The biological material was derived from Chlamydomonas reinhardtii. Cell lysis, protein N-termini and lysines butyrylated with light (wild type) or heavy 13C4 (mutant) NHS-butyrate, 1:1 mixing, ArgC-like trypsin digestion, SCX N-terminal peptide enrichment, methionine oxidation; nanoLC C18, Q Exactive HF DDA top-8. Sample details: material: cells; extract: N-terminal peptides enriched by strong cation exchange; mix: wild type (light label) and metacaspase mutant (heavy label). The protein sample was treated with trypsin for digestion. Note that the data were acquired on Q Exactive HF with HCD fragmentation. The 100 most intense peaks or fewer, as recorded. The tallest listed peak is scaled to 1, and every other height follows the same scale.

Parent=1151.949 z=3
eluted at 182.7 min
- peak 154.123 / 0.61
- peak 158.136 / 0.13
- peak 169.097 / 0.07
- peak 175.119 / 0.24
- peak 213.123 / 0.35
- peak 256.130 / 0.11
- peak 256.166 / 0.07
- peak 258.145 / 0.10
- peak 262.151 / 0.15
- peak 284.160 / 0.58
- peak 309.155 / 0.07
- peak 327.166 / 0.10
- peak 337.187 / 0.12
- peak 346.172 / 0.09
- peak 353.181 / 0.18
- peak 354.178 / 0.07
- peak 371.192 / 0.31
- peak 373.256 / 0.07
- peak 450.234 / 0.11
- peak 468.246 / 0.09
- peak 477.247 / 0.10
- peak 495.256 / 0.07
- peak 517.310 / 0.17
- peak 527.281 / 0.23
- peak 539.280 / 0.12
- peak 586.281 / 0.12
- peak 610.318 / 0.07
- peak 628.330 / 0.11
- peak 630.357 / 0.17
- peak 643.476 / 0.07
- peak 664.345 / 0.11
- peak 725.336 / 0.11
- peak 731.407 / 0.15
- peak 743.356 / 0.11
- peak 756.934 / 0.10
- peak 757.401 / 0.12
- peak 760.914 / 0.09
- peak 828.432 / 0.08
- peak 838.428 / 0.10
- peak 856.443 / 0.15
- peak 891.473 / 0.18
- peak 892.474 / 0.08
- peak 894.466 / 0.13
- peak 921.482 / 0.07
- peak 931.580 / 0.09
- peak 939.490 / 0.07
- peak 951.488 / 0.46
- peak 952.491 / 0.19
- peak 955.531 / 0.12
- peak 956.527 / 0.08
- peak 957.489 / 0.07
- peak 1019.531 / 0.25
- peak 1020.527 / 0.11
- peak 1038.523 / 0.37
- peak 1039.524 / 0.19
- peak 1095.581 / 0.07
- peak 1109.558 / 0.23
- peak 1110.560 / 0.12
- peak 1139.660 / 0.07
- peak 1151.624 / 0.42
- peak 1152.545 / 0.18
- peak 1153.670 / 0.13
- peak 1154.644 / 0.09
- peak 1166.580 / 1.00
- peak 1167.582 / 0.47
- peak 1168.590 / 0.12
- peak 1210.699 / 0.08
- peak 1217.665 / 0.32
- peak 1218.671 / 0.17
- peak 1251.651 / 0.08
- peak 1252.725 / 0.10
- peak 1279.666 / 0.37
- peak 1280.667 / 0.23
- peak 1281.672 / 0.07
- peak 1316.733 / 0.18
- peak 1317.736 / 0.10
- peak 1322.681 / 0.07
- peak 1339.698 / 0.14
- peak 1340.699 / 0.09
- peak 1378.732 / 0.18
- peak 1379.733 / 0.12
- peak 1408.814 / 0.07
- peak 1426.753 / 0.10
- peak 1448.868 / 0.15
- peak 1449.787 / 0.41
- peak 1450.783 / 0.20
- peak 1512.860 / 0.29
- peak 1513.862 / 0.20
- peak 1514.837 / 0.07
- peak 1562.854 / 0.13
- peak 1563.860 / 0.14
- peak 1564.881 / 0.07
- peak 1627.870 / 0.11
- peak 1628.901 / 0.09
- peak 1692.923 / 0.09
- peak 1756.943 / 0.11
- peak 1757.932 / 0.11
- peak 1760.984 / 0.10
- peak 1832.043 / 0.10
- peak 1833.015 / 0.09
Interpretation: AQAVASPAPASAPMKTNVAKIAVLGASGYTGAEVVR (fairly confident)
Modified residues: none
Protein: Probable N-acetyl-gamma-glutamyl-phosphate reductase, chloroplastic (CHLRE_03g146187v5, A8J2X6)
Residues: 22-57
Precursor neutral mass: 3452.825 Da
Peak annotations:
y1	175.119
int(ASP)	256.130
int(VAS)	258.145
int(ASPA)	327.166
int(PAPA)	337.187
b4-NH3	353.181
y3	373.256
int(PAPASA)	495.256
y6	630.357
y7	731.407
b18-NH3++	838.428
y8	894.466
b11	951.488
b11 isotope	952.491
y10	1038.523
y10 isotope	1039.524
y11	1109.558
y11 isotope	1110.560
y12	1166.580
y12 isotope	1167.582
y12 2nd isotope	1168.590
y13	1279.666
y13 isotope	1280.667
y13 2nd isotope	1281.672
y16	1562.854
y16 isotope	1563.860
y34++	1627.870